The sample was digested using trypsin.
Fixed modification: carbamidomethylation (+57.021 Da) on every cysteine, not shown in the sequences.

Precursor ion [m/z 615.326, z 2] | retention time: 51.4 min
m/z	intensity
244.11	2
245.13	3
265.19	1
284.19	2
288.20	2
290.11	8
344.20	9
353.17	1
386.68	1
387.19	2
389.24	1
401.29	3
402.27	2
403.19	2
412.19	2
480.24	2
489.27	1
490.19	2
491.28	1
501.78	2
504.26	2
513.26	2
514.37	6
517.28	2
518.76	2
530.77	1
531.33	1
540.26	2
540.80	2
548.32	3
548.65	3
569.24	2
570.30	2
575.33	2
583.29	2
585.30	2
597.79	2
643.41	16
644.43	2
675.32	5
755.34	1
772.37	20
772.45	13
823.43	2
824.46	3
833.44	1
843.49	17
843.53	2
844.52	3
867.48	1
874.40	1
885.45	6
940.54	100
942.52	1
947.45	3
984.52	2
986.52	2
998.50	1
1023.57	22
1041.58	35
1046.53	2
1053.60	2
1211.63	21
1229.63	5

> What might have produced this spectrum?
GMTPAEELLIR (high)

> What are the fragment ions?
940.54 y8, 1041.58 y9, 1023.57 y9-H2O, 843.49 y7, 643.41 y5, 772.45 y6, 290.11 b3, 514.37 y4, 401.29 y3, 569.24 b6-H2O, 288.20 y2

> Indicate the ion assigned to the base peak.
m/z 940.54: y8, the last 8 residues (PAEELLIR), charge 1+.

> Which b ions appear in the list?
b3.